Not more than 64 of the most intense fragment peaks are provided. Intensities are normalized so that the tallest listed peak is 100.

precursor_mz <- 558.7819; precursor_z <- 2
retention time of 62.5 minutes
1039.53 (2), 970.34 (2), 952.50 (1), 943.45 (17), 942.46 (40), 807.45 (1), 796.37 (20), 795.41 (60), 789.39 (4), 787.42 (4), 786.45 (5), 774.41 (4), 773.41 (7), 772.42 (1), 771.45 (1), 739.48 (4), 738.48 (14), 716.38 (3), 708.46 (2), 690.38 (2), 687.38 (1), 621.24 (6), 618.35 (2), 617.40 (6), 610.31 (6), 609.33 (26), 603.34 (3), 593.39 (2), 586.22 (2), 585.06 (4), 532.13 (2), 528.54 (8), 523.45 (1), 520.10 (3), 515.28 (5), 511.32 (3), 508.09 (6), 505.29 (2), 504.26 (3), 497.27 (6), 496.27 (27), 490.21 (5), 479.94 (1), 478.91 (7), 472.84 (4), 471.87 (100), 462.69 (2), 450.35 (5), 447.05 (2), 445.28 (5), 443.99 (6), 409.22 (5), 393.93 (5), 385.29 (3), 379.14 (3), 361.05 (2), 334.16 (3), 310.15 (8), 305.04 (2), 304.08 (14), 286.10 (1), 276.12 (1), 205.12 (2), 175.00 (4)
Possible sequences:
#1 SSFGEISVYK, firm
Modifications: none
Formula: C51H77N11O17
Monoisotopic mass: 1115.5499 Da
Matched intensity: 76%
Cleavages seen: 9 of 9
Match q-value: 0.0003
Taxon: Mesomycoplasma hyopneumoniae
Precursor neutral mass: 1115.549 Da
Order not fixed by the main ion series: none
Explained peaks: 310.15 is y2, 409.22 is y3, 496.27 is y4, 609.33 is y5, 738.48 is y6, 795.41 is y7, 942.46 is y8, 471.87 is y8++, 515.28 is y9++, 175.00 is b2, 379.14 is b4, 508.09 is b5, 621.24 is b6, 970.34 is b9, 304.08 is b3-H2O, 490.21 is b5-H2O, 603.34 is b6-H2O, 690.38 is b7-H2O, 789.39 is b8-H2O, 497.27 is y4 iso1, 610.31 is y5 iso1, 739.48 is y6 iso1, 796.37 is y7 iso1, 943.45 is y8 iso1

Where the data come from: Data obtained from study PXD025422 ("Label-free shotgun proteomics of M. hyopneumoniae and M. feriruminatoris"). The study covers Mesomycoplasma hyopneumoniae 232 and Mycoplasma feriruminatoris. Experimental condition: strain: 232; material: cells; medium: Hayflick medium without glucose with 0.5% sodium pyruvate; time: 48 h growth. Proteins were proteolysed with trypsin. Instrument: LTQ Orbitrap Velos (fragmentation by CID). Fragment masses are of low resolution, good to about 0.5 m/z.